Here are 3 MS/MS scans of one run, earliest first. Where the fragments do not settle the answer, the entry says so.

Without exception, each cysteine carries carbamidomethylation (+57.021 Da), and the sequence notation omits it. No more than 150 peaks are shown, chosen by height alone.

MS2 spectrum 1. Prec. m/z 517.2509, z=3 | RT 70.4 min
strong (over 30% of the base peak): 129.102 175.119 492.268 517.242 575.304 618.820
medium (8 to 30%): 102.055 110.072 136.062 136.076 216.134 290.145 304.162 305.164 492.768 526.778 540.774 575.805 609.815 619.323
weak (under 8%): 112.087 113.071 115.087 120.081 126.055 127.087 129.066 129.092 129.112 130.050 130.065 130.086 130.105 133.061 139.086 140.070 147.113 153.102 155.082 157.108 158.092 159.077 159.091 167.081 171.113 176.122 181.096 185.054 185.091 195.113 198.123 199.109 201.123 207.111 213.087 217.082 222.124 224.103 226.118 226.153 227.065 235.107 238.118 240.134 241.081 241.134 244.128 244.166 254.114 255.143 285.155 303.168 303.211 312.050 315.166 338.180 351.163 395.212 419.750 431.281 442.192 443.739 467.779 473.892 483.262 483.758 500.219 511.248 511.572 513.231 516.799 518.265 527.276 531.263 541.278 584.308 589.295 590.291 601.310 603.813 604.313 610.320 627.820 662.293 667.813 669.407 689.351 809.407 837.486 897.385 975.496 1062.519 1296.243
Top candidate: SKSPS[Phospho]PPRLTEDR - 0.99
Backbone bonds with an ion: 7 of 12
Neutral mass: 1548.731 Da
Order taken from the database: S1-K2, P4-S5, R8-E11
Interpreted peaks: imm(E) (102.055); imm(R-17) (112.087); imm(R) (129.112); y1-18 (157.108); y1-17 (158.092); y1 (175.119); y1 M+1 (176.122); b2-18 (198.123); b2-17 (199.109); b2 (216.134); b3-18 (285.155); y2 (290.145); b3 (303.168); y6^2 (395.212); y7^2 (443.739); y8-18^2 (483.262); y8-17^2 (483.758); y8^2 (492.268); y8^2 M+1 (492.768); precursor-18^3 (511.248); precursor-17^3 (511.572); y9-98^2 (526.778); y9-98^2 M+1 (527.276); y10-98^2 (575.304); y10-98^2 M+1 (575.805); y11-98^2 (618.820); y11-98^2 M+1 (619.323); y11^2 (667.813)

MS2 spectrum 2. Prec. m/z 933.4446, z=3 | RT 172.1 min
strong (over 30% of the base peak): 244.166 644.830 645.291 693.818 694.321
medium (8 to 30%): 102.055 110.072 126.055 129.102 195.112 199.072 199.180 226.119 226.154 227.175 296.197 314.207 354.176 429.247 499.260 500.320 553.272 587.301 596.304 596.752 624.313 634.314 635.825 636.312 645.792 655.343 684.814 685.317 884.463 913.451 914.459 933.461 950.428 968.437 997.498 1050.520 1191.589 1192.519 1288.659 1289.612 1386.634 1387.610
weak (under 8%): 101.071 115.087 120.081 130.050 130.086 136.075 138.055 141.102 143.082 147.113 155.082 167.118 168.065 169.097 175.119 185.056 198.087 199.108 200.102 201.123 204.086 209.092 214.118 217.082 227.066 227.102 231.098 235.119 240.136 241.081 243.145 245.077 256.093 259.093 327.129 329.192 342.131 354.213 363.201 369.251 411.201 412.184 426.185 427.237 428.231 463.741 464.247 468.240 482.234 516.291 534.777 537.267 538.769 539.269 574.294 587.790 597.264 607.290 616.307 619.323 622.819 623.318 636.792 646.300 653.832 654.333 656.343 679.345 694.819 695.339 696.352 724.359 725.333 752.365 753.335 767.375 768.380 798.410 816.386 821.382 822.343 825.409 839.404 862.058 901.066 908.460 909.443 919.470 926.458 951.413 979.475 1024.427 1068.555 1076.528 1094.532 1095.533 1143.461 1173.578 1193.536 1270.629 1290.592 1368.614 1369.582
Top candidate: LLSMPGAQGAAAAGSEPPPATTS[Phospho]PEGQPK - 0.70; LLSMPGAQGAAAAGSEPPPATT[Phospho]SPEGQPK - 0.15
Neutral mass: 2797.312 Da
Interpreted peaks (best match): imm(Q) (101.071); imm(E) (102.055); internal AA-28 (115.087); y1-18 (129.102); y1-17 (130.086); internal PA-28 (141.102); internal AA (143.082); y1 (147.113); internal PG (155.082); internal PP-28 (167.118); internal PA (169.097); internal PP (195.112); internal SE-18 (199.072); internal EP-28 (199.108); a2 (199.180); internal AQ (200.102); internal LS (201.123); internal EP-18 (209.092); internal AAA (214.118); internal SE (217.082); internal QP (226.119); y2-18 (226.154); internal EP (227.102); b2 (227.175); y2 (244.166); b3-18 (296.197); b3 (314.207); internal PGAQ (354.176); y3-18 (354.213); internal PPPA (363.201); internal PGAQG (411.201); internal PEGQ (412.184); b4-18 (427.237); y4 (429.247); y9-98^2 (463.741); internal PPPAT (464.247); internal PGAQGA (482.234); y10-98^2 (499.260); y12-98^2 (596.304); y13-98^2 (644.830); y12^2 (645.291); y12^2 M+1 (645.792); y6 (655.343); y6 M+1 (656.343); y13-18^2 (684.814); y13-18^2 M+1 (685.317); y13^2 (693.818); y13^2 M+1 (694.321); y13^2 M+2 (694.819); y7-98 (724.359); b8 (798.410); y7 (822.343); y8-98 (825.409); b10-18 (908.460); b10-17 (909.443); y9-98 (926.458); b11 (997.498); y9 (1024.427); b12 (1068.555); y11-98 (1094.532); y11-98 M+1 (1095.533); y12-98 (1191.589); y11 (1192.519); y13-98 (1288.659); y13-18 (1368.614); y13-17 (1369.582); y13 (1386.634)

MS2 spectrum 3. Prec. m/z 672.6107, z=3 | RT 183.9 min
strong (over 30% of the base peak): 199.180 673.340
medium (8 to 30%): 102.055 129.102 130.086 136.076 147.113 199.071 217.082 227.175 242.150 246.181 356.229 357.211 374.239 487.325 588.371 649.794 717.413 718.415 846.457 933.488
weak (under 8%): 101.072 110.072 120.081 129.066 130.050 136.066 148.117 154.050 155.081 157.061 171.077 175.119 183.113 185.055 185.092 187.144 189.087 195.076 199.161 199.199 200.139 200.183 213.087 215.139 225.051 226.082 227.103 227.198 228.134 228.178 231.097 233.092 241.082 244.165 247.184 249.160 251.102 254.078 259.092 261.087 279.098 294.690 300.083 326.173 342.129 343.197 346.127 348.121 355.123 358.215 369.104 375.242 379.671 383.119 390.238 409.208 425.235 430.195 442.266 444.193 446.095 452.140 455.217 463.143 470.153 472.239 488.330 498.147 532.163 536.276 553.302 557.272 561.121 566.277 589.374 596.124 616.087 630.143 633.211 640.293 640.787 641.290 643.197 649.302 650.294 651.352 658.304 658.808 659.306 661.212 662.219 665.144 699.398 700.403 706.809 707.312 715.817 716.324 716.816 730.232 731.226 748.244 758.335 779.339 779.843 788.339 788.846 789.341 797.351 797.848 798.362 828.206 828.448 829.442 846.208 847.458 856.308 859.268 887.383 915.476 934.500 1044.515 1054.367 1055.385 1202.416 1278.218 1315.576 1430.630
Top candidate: IIYDS[Phospho]DS[Phospho]ESEETLQVK - 0.90
Backbone bonds with an ion: 10 of 15
Neutral mass: 2014.810 Da
Order taken from the database: D4-E8
Interpreted peaks: imm(Q) (101.072); imm(E) (102.055); y1-18 (129.102); y1-17 (130.086); imm(Y) (136.076); y1 (147.113); y1 M+1 (148.117); internal TL-28 (187.144); internal ES-28 (189.087); internal ES-18 (199.071); a2 (199.180); internal QV-28 (200.139); a2 M+1 (200.183); internal ET-18 (213.087); internal TL (215.139); internal ES (217.082); b2 (227.175); internal QV (228.134); b2 M+1 (228.178); internal ET (231.097); internal EE-18 (241.082); internal LQ (242.150); y4^2 (244.165); y2 (246.181); y2 M+1 (247.184); internal YD-28 (251.102); internal EE (259.092); internal YD (279.098); y5^2 (294.690); internal TLQ (343.197); y3-18 (356.229); y3-17 (357.211); y3-17 M+1 (358.215); y3 (374.239); y3 M+1 (375.242); b3 (390.238); internal TLQV (442.266); internal YDS[Phospho] (446.095); internal ETLQ (472.239); y4 (487.325); y4 M+1 (488.330); internal YDS[Phospho]D (561.121); y10-98^2 (566.277); y5 (588.371); y5 M+1 (589.374); y6-18 (699.398); y6-18 M+1 (700.403); y6 (717.413); y6 M+1 (718.415); y7-18 (828.448); y7 (846.457); y7 M+1 (847.458); b7-98 (856.308); y8-18 (915.476); y8 (933.488); y9-18 (1044.515)

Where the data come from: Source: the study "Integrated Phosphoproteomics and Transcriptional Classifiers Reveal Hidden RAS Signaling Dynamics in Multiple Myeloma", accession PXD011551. This sample is of Homo sapiens origin. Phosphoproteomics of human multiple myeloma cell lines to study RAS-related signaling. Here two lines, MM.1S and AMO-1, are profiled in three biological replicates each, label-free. Experimental condition: health: multiple myeloma; strain: AMO-1; extract: phosphopeptide enrichment (Fe3+-IMAC). The protein sample was treated with trypsin for digestion. Setup: Q Exactive Plus, HCD.